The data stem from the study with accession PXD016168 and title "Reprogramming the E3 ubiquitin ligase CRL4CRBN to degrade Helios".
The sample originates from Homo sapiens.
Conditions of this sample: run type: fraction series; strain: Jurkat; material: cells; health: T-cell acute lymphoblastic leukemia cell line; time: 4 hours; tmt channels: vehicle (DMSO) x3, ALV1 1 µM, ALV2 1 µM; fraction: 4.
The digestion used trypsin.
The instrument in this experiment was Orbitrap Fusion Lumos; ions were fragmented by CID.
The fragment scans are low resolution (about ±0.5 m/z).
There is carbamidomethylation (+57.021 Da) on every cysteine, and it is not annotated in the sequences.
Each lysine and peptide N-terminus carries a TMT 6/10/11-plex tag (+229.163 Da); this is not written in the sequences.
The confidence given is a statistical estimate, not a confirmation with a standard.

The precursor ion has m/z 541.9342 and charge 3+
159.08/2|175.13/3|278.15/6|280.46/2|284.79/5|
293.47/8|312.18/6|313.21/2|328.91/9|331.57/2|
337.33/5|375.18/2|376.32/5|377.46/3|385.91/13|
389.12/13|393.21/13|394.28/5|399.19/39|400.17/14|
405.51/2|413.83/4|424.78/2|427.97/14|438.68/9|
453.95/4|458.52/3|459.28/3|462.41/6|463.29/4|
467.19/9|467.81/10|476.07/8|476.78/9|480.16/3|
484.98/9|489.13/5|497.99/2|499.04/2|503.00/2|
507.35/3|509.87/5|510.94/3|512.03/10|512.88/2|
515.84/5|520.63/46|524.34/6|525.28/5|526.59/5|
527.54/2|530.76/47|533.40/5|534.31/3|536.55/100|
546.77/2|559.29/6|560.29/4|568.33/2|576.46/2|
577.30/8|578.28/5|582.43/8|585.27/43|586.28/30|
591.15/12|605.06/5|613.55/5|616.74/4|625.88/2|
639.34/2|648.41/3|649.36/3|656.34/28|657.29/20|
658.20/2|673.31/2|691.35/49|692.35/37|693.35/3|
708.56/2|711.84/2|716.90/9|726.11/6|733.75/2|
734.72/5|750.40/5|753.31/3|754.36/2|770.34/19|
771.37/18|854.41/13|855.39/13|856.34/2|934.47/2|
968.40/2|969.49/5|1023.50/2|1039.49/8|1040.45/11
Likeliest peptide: YPSNYNAWSHR (0.99)
Modified residues: only the fixed ones | Chemical formula: C71[13C]4H103N20[15N]O20 | Explained intensity: 39% | Source protein: Protein prenyltransferase alpha subunit repeat-containing protein 1 (PTAR1, Q7Z6K3) | Protein positions: 191-201 | Taxon: Homo sapiens
Annotation:
159.08  imm. W
175.13  y1
312.18  y2
328.91  y5^2
385.91  y6^2
393.21  b1
394.28  b1+i
399.19  y3
400.17  y3+i
427.97  b5^2
467.19  y7^2
484.98  b6^2
520.63  b7^2
524.34  y8^2
577.30  b3
585.27  y4
656.34  y5
691.35  b4
770.34  y6
854.41  b5
968.40  b6
1039.49  b7